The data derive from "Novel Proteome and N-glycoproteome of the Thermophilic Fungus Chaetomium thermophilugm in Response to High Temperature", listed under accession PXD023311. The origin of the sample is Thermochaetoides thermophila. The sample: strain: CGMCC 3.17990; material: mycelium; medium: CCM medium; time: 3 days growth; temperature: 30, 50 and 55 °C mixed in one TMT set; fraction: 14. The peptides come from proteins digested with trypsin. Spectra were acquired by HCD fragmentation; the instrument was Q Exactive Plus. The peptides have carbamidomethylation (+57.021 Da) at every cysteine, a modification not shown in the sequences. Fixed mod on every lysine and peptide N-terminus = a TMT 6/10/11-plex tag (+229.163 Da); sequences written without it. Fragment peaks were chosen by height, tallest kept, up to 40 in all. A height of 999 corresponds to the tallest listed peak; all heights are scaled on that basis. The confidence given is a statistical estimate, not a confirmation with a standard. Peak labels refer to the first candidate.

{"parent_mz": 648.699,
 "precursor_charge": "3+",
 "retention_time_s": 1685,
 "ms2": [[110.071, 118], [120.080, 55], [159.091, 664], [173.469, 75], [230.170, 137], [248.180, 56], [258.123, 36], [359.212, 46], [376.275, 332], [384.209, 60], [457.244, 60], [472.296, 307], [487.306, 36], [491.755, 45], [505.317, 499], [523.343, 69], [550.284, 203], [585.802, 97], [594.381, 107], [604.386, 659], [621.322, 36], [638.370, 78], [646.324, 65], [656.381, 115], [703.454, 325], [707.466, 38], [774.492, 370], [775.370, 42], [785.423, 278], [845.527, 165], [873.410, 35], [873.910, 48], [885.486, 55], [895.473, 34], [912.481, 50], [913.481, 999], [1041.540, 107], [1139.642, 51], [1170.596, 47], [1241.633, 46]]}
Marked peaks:
y_1	376.275
y_2	505.317
y_3	604.386
y_4	703.454
y_5	774.492
y_6	845.527
b_1	359.212
b_2	472.296
b_4	656.381
b_5	785.423
b_6	913.481
b_8	1170.596
b_9	1241.633
y_2-18	487.306
b_4-18	638.370
b_6-18	895.473
a_6	885.486
internal-WA	258.123
immonium W	159.091
intact tag	230.170
Match: EIPSEQWAAVVEK
Estimated probability: 0.99
Not ruled out: none close
PTMs: only the fixed ones
Calculated monoisotopic mass: 1943.0770 Da
Backbone bonds with an ion: 11 of 12
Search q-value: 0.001
Neutral mass: 1943.075 Da
Order not fixed by the main ion series: P3-S4